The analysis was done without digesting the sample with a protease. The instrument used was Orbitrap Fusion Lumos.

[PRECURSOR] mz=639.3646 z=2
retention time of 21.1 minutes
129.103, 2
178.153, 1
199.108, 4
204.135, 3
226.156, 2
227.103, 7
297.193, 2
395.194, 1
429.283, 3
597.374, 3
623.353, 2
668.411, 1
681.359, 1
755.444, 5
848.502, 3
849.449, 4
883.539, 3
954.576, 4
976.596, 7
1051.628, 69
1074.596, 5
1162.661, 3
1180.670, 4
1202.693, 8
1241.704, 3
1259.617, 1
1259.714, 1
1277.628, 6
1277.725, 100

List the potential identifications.
PEPAKSAPAPKKG (0.99)

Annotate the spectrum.
* 1277.725 = parent
* 1051.628 = y11
* 1202.693 = b12
* 227.103 = b2
* 1074.596 = b11
* 755.444 = y8
* 199.108 = a2
* 849.449 = b9
* 1180.670 = y12
* 954.576 = y10
* 597.374 = y6
* 1162.661 = y12-H2O
* 429.283 = y4
* 883.539 = y9
* 204.135 = y2
* 297.193 = int. PAK
* 226.156 = int. PK
* 681.359 = b7
* 668.411 = y7
* 395.194 = b4